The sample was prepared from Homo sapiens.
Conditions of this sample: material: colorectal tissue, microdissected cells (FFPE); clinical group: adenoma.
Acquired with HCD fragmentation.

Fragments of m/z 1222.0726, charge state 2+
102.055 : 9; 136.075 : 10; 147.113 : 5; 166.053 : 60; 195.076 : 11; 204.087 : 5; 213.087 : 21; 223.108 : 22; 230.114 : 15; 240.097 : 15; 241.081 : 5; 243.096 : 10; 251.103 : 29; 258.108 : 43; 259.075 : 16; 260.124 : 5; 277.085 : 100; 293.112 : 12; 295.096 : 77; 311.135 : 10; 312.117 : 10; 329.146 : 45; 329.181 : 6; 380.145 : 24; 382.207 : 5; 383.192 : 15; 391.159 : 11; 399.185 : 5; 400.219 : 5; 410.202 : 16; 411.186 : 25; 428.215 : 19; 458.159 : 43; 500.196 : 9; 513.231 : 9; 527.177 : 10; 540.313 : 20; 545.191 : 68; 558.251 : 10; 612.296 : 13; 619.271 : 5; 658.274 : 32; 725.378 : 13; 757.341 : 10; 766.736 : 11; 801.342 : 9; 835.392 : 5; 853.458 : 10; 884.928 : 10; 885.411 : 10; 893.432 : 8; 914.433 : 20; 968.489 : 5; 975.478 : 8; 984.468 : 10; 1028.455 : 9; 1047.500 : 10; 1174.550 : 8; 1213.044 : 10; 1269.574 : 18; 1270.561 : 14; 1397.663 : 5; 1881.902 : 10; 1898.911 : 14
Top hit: QEAVFENLDKPGETQVISYEM(ox) - 0.99
Error: +1.9 ppm; Matched intensity: 78%; Protein's organism: Homo sapiens; Measured neutral mass: 2442.131 Da; Residues whose order the peaks leave open: Q1-E2, F5-D9, P11-T14
Fragment annotation:
102.055 : 9 [Imm-E]; 136.075 : 10 [Imm-Y]; 147.113 : 5 [?]; 166.053 : 60 [y1+]; 195.076 : 11 [?]; 204.087 : 5 [?]; 213.087 : 21 [?]; 223.108 : 22 [internal-SY-CO]; 230.114 : 15 [a2+]; 240.097 : 15 [b2-H2O+]; 241.081 : 5 [b2-NH3+]; 243.096 : 10 [?]; 251.103 : 29 [internal-SY]; 258.108 : 43 [b2+]; 259.075 : 16 [?]; 260.124 : 5 [?]; 277.085 : 100 [y2-H2O+]; 293.112 : 12 [internal-YE]; 295.096 : 77 [y2+]; 311.135 : 10 [b3-H2O+]; 312.117 : 10 [b3-NH3+]; 329.146 : 45 [b3+]; 329.181 : 6 [internal-TQV]; 380.145 : 24 [internal-SYE]; 382.207 : 5 [?]; 383.192 : 15 [?]; 391.159 : 11 [internal-FEN]; 399.185 : 5 [?]; 400.219 : 5 [a4+]; 410.202 : 16 [b4-H2O+]; 411.186 : 25 [b4-NH3+]; 428.215 : 19 [b4+]; 458.159 : 43 [y3+]; 500.196 : 9 [?]; 513.231 : 9 [internal-PGETQ]; 527.177 : 10 [y4-H2O+]; 540.313 : 20 [?]; 545.191 : 68 [y4+]; 558.251 : 10 [b5-NH3+]; 612.296 : 13 [internal-PGETQV]; 619.271 : 5 [?]; 658.274 : 32 [y5+]; 725.378 : 13 [?]; 757.341 : 10 [y6+]; 766.736 : 11 [?]; 801.342 : 9 [b7-NH3+]; 835.392 : 5 [b15-NH3++]; 853.458 : 10 [?]; 884.928 : 10 [b16-NH3++]; 885.411 : 10 [y7+]; 893.432 : 8 [b16++]; 914.433 : 20 [b8-NH3+]; 968.489 : 5 [?]; 975.478 : 8 [?]; 984.468 : 10 [?]; 1028.455 : 9 [b9-H2O+]; 1047.500 : 10 [?]; 1174.550 : 8 [?]; 1213.044 : 10 [?]; 1269.574 : 18 [y11+]; 1270.561 : 14 [?]; 1397.663 : 5 [y12+]; 1881.902 : 10 [b17-NH3+]; 1898.911 : 14 [?]